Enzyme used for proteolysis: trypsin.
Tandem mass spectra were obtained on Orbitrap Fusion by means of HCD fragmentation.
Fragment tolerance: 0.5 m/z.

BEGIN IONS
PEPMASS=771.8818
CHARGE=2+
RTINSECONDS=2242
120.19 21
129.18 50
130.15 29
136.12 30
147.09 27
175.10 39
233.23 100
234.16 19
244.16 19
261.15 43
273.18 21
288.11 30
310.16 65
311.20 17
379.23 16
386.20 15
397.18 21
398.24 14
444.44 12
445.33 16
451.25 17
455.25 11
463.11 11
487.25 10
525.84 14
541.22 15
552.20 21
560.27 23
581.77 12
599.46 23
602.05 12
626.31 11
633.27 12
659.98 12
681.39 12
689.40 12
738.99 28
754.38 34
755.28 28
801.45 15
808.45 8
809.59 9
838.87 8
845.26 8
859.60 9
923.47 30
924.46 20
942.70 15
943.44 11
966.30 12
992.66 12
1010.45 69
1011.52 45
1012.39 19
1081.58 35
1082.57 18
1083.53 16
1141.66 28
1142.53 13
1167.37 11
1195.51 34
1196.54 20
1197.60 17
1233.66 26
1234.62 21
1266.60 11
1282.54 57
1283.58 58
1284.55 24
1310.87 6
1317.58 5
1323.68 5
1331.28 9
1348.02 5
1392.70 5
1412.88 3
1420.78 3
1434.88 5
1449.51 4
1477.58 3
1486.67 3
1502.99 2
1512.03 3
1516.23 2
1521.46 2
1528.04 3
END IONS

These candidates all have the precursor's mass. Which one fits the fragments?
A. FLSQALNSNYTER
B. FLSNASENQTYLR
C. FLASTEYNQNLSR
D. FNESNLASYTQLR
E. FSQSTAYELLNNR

FLSNASENQTYLR, choice B. The counts of b and y ions that match are 5 for A, 11 for B, 3 for C, 3 for D and 3 for E.

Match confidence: 0.99
Ion assignments: 175.10 -> y1 | 288.11 -> y2 | 451.25 -> y3 | 552.20 -> y4 | 923.47 -> y7 | 1010.45 -> y8 | 1081.58 -> y9 | 541.22 -> y9²⁺ | 1195.51 -> y10 | 1282.54 -> y11 | 261.15 -> b2 | 445.33 -> b4-NH3 | 845.26 -> b8-H2O | 233.23 -> a2 | 136.12 -> immonium Y | 924.46 -> y7+i | 1011.52 -> y8+i | 1082.57 -> y9+i | 1196.54 -> y10+i